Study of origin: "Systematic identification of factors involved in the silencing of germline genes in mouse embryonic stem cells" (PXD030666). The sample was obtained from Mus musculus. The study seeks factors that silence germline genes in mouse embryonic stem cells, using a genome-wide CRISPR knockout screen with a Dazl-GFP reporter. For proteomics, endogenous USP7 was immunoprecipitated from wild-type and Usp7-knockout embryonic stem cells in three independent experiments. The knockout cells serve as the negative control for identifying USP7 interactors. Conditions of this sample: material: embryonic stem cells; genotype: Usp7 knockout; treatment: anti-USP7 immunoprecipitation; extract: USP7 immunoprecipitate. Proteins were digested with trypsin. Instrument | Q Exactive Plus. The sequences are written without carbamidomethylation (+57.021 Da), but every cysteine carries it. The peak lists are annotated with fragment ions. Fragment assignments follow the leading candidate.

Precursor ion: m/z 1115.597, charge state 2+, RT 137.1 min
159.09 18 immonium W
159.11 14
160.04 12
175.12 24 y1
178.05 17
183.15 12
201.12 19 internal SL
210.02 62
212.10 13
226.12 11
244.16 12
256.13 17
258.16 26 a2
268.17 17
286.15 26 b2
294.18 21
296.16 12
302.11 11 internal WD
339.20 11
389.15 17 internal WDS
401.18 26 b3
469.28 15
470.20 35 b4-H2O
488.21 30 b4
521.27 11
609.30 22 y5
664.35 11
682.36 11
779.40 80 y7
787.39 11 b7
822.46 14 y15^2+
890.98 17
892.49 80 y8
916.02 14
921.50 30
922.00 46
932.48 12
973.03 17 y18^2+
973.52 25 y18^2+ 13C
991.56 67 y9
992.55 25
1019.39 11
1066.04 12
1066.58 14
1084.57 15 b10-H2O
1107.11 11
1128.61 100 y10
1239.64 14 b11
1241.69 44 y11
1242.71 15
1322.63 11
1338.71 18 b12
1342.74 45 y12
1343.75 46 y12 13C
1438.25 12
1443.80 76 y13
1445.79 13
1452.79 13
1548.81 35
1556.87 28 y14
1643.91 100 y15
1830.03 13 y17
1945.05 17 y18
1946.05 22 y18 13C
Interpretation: VWDSVSLTTLHVIGLGTFER
Match confidence: 0.99
Modifications: none | Molecular formula: C102H160N26O30 | Calculated monoisotopic mass: 2229.1794 Da | Matched intensity: 66% | Bond coverage: 14 of 19 | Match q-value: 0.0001 | Protein match: Echinoderm microtubule-associated protein-like 4 (Eml4, Q3UMY5) | Species: Mus musculus | Observed mass: 2229.179 Da | Residues the ladder does not order: V1-W2, G14-L15, G16-E19